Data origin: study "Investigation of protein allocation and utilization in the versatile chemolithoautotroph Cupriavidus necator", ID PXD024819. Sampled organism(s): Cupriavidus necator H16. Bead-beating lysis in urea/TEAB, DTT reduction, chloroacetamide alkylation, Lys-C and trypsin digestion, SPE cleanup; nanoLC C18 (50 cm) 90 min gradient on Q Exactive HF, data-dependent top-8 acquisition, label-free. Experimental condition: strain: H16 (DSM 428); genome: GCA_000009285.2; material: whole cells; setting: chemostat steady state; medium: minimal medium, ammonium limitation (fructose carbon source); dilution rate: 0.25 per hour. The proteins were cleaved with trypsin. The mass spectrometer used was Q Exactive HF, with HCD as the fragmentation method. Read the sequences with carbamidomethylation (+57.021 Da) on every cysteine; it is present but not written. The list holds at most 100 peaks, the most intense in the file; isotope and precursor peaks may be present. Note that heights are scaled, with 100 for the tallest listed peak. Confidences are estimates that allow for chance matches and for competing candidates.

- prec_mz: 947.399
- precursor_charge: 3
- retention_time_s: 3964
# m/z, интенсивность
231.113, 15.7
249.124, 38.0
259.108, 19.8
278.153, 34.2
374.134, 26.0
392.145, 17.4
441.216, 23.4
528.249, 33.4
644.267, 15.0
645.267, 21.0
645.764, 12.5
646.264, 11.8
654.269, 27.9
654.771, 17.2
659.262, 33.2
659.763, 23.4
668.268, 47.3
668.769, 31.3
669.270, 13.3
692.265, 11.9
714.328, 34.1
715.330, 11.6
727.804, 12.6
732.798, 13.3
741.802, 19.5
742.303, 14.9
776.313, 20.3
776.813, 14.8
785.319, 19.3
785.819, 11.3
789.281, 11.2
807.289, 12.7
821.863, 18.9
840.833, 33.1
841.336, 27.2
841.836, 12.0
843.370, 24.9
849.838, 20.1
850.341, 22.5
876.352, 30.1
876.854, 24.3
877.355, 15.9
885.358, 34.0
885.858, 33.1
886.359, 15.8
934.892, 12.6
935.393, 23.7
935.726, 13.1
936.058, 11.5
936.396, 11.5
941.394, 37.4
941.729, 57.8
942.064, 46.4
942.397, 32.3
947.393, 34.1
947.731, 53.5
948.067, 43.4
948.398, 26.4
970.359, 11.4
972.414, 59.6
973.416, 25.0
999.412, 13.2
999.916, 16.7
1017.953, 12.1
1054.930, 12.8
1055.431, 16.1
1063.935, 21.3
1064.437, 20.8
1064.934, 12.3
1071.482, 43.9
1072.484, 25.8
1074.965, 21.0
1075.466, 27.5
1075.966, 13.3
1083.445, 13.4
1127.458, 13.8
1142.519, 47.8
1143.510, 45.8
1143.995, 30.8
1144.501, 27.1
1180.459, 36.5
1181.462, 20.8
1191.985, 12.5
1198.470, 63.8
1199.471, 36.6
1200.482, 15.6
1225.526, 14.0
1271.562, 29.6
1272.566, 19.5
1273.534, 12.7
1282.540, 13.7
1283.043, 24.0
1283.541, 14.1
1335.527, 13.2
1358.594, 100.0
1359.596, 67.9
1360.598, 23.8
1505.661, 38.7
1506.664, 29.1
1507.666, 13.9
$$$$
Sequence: EFDYHDYLDHFSEAVEEWSYMK
Confidence: 0.99
Mods: none; Calculated monoisotopic mass: 2839.1748 Da; Matched intensity: 87%; Bonds covered: 18 of 21; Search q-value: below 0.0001; Observed mass: 2839.175 Da; Residues whose order the peaks leave open: E1-F2, Y4-H5, M21-K22
What each peak is: a2 at 249.12, b2-H2O at 259.11, y2 at 278.15, b3-H2O at 374.13, b3 at 392.15, y3 at 441.22, y4 at 528.25, b10-H2O²⁺ at 659.26, b10-H2O²⁺ M+1 at 659.76, b10²⁺ at 668.27, b10²⁺ M+1 at 668.77, b10²⁺ M+2 at 669.27, b5 at 692.27, y5 at 714.33, y5 M+1 at 715.33, b11-H2O²⁺ at 732.80, b11²⁺ at 741.80, b11²⁺ M+1 at 742.30, b12-H2O²⁺ at 776.31, b12-H2O²⁺ M+1 at 776.81, b12²⁺ at 785.32, b12²⁺ M+1 at 785.82, b6-H2O at 789.28, b6 at 807.29, y13²⁺ at 821.86, b13-H2O²⁺ at 840.83, b13-H2O²⁺ M+1 at 841.34, b13-H2O²⁺ M+2 at 841.84, y6 at 843.37, b13²⁺ at 849.84, b13²⁺ M+1 at 850.34, b14-H2O²⁺ at 876.35, b14-H2O²⁺ M+1 at 876.85, b14-H2O²⁺ M+2 at 877.36, b14²⁺ at 885.36, b14²⁺ M+1 at 885.86, b14²⁺ M+2 at 886.36, b15²⁺ at 934.89, b15²⁺ M+1 at 935.39, parent-H2O³⁺ at 941.39, parent-H2O³⁺ M+1 at 941.73, parent-H2O³⁺ M+2 at 942.06, parent-H2O³⁺ M+3 at 942.40, parent³⁺ at 947.39, parent³⁺ M+1 at 947.73, parent³⁺ M+2 at 948.07, parent³⁺ M+3 at 948.40, b7 at 970.36, y7 at 972.41, y7 M+1 at 973.42, b16²⁺ at 999.41, b16²⁺ M+1 at 999.92, b17-H2O²⁺ at 1054.93, b17-H2O²⁺ M+1 at 1055.43, b17²⁺ at 1063.94, b17²⁺ M+1 at 1064.44, b17²⁺ M+2 at 1064.93, y8 at 1071.48, y8 M+1 at 1072.48, y17²⁺ at 1074.97, y17²⁺ M+1 at 1075.47, y17²⁺ M+2 at 1075.97, b8 at 1083.45, y9 at 1142.52, b9-H2O at 1180.46, b9-H2O M+1 at 1181.46, b9 at 1198.47, b9 M+1 at 1199.47, b9 M+2 at 1200.48, y10 at 1271.56, y10 M+1 at 1272.57, y20-H2O²⁺ at 1273.53, y20²⁺ at 1282.54, y20²⁺ M+1 at 1283.04, y20²⁺ M+2 at 1283.54, b10 at 1335.53, y11 at 1358.59, y11 M+1 at 1359.60, y11 M+2 at 1360.60, y12 at 1505.66, y12 M+1 at 1506.66, y12 M+2 at 1507.67